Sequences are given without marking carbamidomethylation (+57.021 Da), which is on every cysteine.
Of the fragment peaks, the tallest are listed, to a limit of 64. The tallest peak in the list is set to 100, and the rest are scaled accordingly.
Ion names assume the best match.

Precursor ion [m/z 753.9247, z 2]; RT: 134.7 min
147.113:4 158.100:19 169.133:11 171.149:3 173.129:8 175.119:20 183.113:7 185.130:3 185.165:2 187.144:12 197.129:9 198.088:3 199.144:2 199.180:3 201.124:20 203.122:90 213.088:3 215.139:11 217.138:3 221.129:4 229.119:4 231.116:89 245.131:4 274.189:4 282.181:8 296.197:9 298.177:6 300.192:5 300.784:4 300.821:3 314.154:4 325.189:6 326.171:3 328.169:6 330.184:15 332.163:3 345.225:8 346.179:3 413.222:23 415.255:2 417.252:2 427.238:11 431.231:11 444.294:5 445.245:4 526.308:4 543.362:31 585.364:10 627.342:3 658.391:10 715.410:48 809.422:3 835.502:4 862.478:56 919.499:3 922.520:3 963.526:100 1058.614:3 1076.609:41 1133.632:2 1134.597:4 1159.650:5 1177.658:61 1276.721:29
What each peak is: 963.526 is y(9), 203.122 is a(2), 231.116 is b(2), 1177.658 is y(11), 862.478 is y(8), 715.410 is y(7), 1076.609 is y(10), 543.362 is y(5), 1276.721 is y(12), 413.222 is b(4)-H2O, 175.119 is y(1), 201.124 is internal VT, 330.184 is b(3), 187.144 is internal TL-CO, 215.139 is internal TL, 431.231 is b(4), 658.391 is y(6), 197.129 is internal TL-H2O, 173.129 is internal VT-CO, 345.225 is y(3), 282.181 is internal VVT-H2O, 183.113 is internal VT-H2O, 444.294 is y(4), 300.192 is internal VVT, 1159.650 is y(11)-H2O, 526.308 is b(5)-H2O, 274.189 is y(2), 171.149 is internal VV-CO, 415.255 is internal VTLT, 199.144 is internal VV
Best candidate: MVVTLTFGDVVAVR
Conf.: confident, 99%
Formula: C68H115N17O19S; Calculated monoisotopic mass: 1505.8276 Da; Mass error: +4.8 ppm; Explained intensity: 82%; Backbone bonds with an ion: 12 of 13; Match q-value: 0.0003; Protein: Fatty acid-binding protein, brain (Fabp7, P55051); Residues: 114-127; Precursor neutral mass: 1505.835 Da; Residues the ladder does not order: M1-V2

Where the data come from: Source species: Rattus norvegicus. Proteins were proteolysed with trypsin. Instrument: Q Exactive, HCD.